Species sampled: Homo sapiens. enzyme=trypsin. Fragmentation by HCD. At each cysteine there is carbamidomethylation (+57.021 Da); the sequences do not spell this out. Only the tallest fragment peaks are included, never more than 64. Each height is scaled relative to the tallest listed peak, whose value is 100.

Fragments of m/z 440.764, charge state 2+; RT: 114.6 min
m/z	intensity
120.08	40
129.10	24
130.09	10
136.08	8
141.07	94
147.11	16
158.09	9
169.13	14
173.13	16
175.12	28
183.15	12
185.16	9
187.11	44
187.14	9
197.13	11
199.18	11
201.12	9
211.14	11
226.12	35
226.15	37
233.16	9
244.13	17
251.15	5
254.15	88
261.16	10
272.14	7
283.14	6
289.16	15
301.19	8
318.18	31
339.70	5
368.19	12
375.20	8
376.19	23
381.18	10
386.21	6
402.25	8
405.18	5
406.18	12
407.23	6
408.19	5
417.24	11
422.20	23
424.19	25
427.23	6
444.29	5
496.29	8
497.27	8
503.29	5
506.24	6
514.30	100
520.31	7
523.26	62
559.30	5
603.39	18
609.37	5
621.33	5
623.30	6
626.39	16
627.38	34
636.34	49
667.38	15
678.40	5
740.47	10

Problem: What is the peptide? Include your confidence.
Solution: {"[Carbamyl]-PLLPVGNK": 0.99}

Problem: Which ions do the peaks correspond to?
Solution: {"129.10": "y1-H2O", "130.09": "y1-NH3", "141.07": "b1", "147.11": "y1", "226.15": "a2", "244.13": "y2-NH3", "254.15": "b2", "261.16": "y2", "318.18": "y3", "368.19": "int. PVGN", "417.24": "y4", "497.27": "y5-NH3", "514.30": "y5", "627.38": "y6", "740.47": "y7"}

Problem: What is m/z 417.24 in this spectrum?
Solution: m/z 417.24 = y4; the last 4 residues (VGNK), charge 1+.

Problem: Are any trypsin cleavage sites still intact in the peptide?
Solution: Missed cleavages: none.

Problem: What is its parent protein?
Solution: Translation initiation factor eIF2B subunit gamma (EIF2B3, Q9NR50), residues 26 to 33.